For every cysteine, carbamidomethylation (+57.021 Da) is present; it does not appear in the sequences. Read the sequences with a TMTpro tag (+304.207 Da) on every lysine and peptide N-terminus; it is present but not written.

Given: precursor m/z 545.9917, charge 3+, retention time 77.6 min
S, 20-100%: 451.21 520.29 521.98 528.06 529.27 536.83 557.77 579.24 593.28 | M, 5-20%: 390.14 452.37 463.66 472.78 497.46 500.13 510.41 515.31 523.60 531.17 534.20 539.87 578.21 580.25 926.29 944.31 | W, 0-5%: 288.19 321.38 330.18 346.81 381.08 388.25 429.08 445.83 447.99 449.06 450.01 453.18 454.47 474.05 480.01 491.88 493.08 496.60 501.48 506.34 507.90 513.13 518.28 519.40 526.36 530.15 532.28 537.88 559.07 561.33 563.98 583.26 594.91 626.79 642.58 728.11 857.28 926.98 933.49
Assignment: YIFESIGAK (99%)
PTMs: only the fixed ones | Elemental formula: C65[13C]14H124N12[15N]4O20 | Theoretical neutral mass: 1634.9529 Da | Error: +0.2 ppm | From protein: Myosin-binding protein C, cardiac-type (MYBPC3, Q14896) | Position in protein: 410-418 | Precursor neutral mass: 1634.953 Da | Order not shown by the fragments: Y1-I2, F3-E4
Fragment ions:
mz,ion
346.81,y4^2
390.14,y5^2
451.21,y1
452.37,y1 13C
463.66,b5-18^2
472.78,b5^2
520.29,b6-18^2
521.98,y2
528.06,y7^2
529.27,b6^2
557.77,b7^2
579.24,y3
580.25,y3 13C
593.28,b8^2
857.28,b4
944.31,b5

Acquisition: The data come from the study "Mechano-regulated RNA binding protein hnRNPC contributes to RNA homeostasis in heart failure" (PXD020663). Sample organism: Homo sapiens. Protease used: trypsin. Spectra were recorded on Orbitrap Fusion Lumos using CID fragmentation. Low-resolution MS/MS; allow 0.5 m/z on fragment masses.